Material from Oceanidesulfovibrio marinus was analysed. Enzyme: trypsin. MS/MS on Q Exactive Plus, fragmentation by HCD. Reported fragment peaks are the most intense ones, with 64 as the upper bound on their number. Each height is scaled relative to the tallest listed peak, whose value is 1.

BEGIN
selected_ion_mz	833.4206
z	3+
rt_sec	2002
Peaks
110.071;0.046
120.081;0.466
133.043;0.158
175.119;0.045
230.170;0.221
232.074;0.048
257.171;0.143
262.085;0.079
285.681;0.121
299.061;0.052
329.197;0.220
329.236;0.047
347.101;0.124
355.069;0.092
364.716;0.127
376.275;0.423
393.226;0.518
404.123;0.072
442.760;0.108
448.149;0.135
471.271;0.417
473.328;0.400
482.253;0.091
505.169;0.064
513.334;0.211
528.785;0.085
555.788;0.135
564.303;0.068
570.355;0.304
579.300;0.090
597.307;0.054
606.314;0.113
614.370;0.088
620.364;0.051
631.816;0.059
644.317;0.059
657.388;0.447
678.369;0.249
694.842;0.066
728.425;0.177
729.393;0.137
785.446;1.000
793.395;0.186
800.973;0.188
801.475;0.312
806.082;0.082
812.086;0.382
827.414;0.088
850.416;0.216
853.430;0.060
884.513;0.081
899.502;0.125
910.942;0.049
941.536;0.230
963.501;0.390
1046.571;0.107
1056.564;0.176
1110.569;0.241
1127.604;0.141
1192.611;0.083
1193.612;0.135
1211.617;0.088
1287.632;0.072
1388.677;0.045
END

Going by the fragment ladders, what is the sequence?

From precursor m/z 833.4206 and charge 3+, the neutral mass comes to 2497.240 Da.

y-ion series, C-terminus onward, starting at 19.018 (water plus a proton):
y1 376.275: +357.257 = K(+229.16)
y2 513.334: +137.059 = H
y3 570.355: +57.021 = G
y4 657.388: +87.033 = S
y5 728.425: +71.037 = A
y6 785.446: +57.021 = G
y7 884.513: +99.067 = V
y8 941.536: +57.023 = G
y9 1056.564: +115.028 = D
y10 1127.604: +71.040 = A
y11 1287.632: +160.028 = C(+57.02)
y12 1388.677: +101.045 = T
The whole peptide (MH+) lies 1109.57 above the last y ion, matching an unassigned stretch

The b ions, taken from the N-terminus, build up from a proton (1.007):
b(n) 579.300: +578.293 = possibly W + Y, after taking off the terminal +229.16
b(n) 678.369: +99.069 = V
b(n) 793.395: +115.026 = a mass that would fit D
b(n) 850.416: +57.021 = G
b(n) 963.501: +113.085 = L/I
b(n) 1110.569: +147.068 = F
b(n) 1211.617: +101.048 = T

Result: [578.293 Da]V[115.026 Da]GLFTC[Carbamidomethyl]ADGVGASGHK[TMT6plex], incomplete where a mass is shown. L = Leu or Ile.

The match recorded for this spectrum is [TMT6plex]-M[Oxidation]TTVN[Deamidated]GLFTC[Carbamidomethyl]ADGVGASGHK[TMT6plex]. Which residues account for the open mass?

[TMT6plex]-M[Oxidation]TT weighs 578.294, for the gap of 578.293.
N[Deamidated] weighs 115.027, for the gap of 115.026.
Total: 2497.235 Da calculated, 2497.240 Da from the precursor.

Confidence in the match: 99%
Peak assignments: 110.071 [immonium H]; 120.081 [immonium F]; 133.043 [immonium C(cam)]; 230.170 [intact tag]; 232.074 [int(C[Carbamidomethyl]A)]; 257.171 [y2^2]; 262.085 [int(TC[Carbamidomethyl])]; 285.681 [y3^2]; 329.197 [y4^2]; 347.101 [int(C[Carbamidomethyl]AD)]; 364.716 [y5^2]; 376.275 [y1]; 393.226 [y6^2]; 404.123 [int(C[Carbamidomethyl]ADG)]; 442.760 [y7^2]; 448.149 [int(TC[Carbamidomethyl]AD)]; 471.271 [y8^2]; 513.334 [y2]; 528.785 [y9^2]; 555.788 [y10-NH3^2]; 564.303 [y10^2]; 570.355 [y3]; 579.300 [b3]; 614.370 [b4-CH4SO]; 644.317 [y11^2]; 657.388 [y4]; 678.369 [b4]; 694.842 [y12^2]; 728.425 [y5]; 729.393 [b5-CH4SO]; 785.446 [y6]; 793.395 [b5]; 812.086 [precursor-CH4SO^3]; 827.414 [precursor-H2O^3]; 850.416 [b6]; 853.430 [y15^2]; 884.513 [y7]; 899.502 [b7-CH4SO]; 910.942 [y16^2]; 941.536 [y8]; 963.501 [b7]; 1046.571 [b8-CH4SO]; 1056.564 [y9]; 1110.569 [b8]; 1127.604 [y10]; 1193.612 [b9-H2O]; 1211.617 [b9]; 1287.632 [y11]; 1388.677 [y12]